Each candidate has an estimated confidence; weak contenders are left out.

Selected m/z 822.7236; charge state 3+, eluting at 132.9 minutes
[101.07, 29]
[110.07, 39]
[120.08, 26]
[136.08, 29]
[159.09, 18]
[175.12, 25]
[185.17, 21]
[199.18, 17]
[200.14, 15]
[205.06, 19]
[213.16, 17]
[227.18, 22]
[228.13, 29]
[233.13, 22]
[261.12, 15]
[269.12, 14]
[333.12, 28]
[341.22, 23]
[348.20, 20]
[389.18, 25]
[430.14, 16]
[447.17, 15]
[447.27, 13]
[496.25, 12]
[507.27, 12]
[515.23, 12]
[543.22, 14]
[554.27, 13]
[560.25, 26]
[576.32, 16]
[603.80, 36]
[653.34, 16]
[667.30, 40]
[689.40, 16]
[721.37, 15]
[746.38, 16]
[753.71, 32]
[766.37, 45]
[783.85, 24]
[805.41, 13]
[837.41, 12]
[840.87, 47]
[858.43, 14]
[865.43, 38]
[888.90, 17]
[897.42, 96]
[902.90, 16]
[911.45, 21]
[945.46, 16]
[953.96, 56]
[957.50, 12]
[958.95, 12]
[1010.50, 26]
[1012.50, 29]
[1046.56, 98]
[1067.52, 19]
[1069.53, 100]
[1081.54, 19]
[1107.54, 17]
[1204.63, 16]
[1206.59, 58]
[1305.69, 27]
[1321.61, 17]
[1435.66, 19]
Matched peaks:
- 175.12: y1 +R
- 507.27: y4 +AFN
- 667.30: y5 +C[+57.0215]
- 766.37: y6 +V
- 865.43: y7 +V
- 1012.50: y8 +F
- 1069.53: y9 +G
- 1206.59: y10 +H
- 603.80: y10^2
- 1321.61: y11 +D
- 1435.66: y12 +N
- 783.85: y13^2 +M
- 840.87: y14^2 +N
- 897.42: y15^2 +L
- 953.96: y16^2 +I
- 1010.50: y17^2 +L
- 1067.52: y18^2 +N
- 205.06: b2 +M[+15.9949]G
- 333.12: b3 +Q
- 447.17: b4 +N
- 560.25: b5 +L
- 888.90: y15-17^2
- 269.12: b3-64
- 430.14: b4-17
- 496.25: b5-64
- 543.22: b5-17
- 199.18: internal LI-28
- 200.14: internal NL-28
- 227.18: internal LI
- 228.13: internal NL
- 341.22: internal NLI
- 101.07: immonium Q
- 110.07: immonium H
- 120.08: immonium F
Assignment: M[+15.9949]GQNLILNMNDHGFVVC[+57.0215]AFNR
P(correct): 0.99
Modifications: oxidation on M1 and carbamidomethylation on C17; Chemical formula: C105H164N32O31S3; Calculated mass: 2465.1402 Da; Bond coverage: 17 of 20; Taxon: Homo sapiens; Precursor neutral mass: 2465.149 Da

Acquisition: Sample from Homo sapiens. Sample conditions: material: stimulated saliva; extract: LysC and trypsin digest; method: nano-LC C18 reversed phase, Q Exactive HF, top12 DDA HCD. Spectra were acquired by HCD fragmentation.